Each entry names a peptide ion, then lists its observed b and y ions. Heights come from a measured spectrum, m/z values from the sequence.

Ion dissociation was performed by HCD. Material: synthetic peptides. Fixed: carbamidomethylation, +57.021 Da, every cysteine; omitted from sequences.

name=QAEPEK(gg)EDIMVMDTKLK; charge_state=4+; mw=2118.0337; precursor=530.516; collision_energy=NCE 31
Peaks
130.102 2 [y3+++]
147.113 13 [y1]
200.103 10 [b2]
202.127 4 [y5+++]
245.173 12 [y4++]
260.197 9 [y2]
302.687 3 [y5++]
329.146 15 [b3]
368.207 15 [y6++]
388.292 6 [y3]
417.741 12 [y7++]
426.198 3 [b4]
483.262 17 [y8++]
489.340 23 [y4]
521.228 3 [b8++]
522.274 5 [y12+++]
539.804 8 [y9++]
577.770 11 [b9++]
597.317 12 [y10++]
597.639 12 [y14+++]
604.366 62 [y5]
643.290 4 [b10++]
661.838 11 [y11++]
735.407 100 [y6]
782.907 5 [y12++]
834.475 53 [y7]
895.955 4 [y14++]
965.516 16 [y8]
1041.448 3 [b8]

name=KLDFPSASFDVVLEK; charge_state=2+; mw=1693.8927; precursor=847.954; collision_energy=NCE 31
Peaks
147.113 33 [y1]
242.186 16 [b2]
276.155 28 [y2]
357.213 38 [b3]
389.239 46 [y3]
488.308 25 [y4]
504.282 42 [b4]
554.769 11 [b10++]
587.376 25 [y5]
596.316 12 [y11++]
601.334 5 [b5]
604.303 8 [b11++]
653.838 5 [b12++]
669.851 3 [y12++]
688.366 3 [b6]
702.403 10 [y6]
759.404 8 [b7]
846.436 8 [b8]
849.472 5 [y7]
936.504 14 [y8]
1007.541 9 [y9]
1094.573 17 [y10]
1108.531 37 [b10]
1191.626 100 [y11]
1207.599 35 [b11]
1306.668 29 [b12]
1338.694 19 [y12]
1419.752 7 [b13]
1453.721 20 [y13]
1548.794 5 [b14]
1566.805 7 [y14]

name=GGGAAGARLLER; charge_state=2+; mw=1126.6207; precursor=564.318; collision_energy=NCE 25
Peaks
172.072 8 [b3]
175.119 100 [y1]
243.109 17 [b4]
304.162 7 [y2]
314.146 14 [b5]
371.167 2 [b6]
379.238 2 [y6++]
412.741 2 [b10++]
417.246 5 [y3]
442.204 2 [b7]
477.262 2 [b11++]
478.785 1 [y9++]
507.296 5 [y10++]
530.330 11 [y4]
598.306 9 [b8]
711.390 4 [b9]
953.516 63 [b11]

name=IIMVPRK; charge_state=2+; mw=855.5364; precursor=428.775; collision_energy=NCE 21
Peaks
227.175 37 [b2]
315.691 9 [y5++]
358.216 6 [b3]
372.233 18 [y6++]
400.267 14 [y3]
457.284 1 [b4]
499.335 13 [y4]
630.376 100 [y5]
743.460 7 [y6]

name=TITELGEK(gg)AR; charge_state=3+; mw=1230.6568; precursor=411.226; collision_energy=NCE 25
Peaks
175.119 7 [y1]
215.139 37 [b2]
244.651 3 [y3++]
246.156 16 [y2]
309.172 4 [y4++]
316.187 4 [b3]
337.683 8 [y5++]
394.225 48 [y6++]
445.229 6 [b4]
458.746 5 [y7++]
488.294 28 [y3]
509.270 58 [y8++]
565.812 4 [y9++]
617.337 22 [y4]
674.358 100 [y5]
787.442 97 [y6]
916.485 7 [y7]
1017.532 2 [y8]

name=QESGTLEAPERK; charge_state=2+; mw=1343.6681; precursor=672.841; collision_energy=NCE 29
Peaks
258.108 42 [b2]
303.214 21 [y2]
345.140 11 [b3]
421.740 5 [y7++]
472.264 13 [y8++]
500.775 6 [y9++]
503.210 4 [b5]
529.309 81 [y4]
544.291 38 [y10++]
599.789 38 [b11++]
600.346 90 [y5]
608.812 12 [y11++]
729.389 86 [y6]
842.473 51 [y7]
943.521 17 [y8]
1000.542 33 [y9]
1087.574 100 [y10]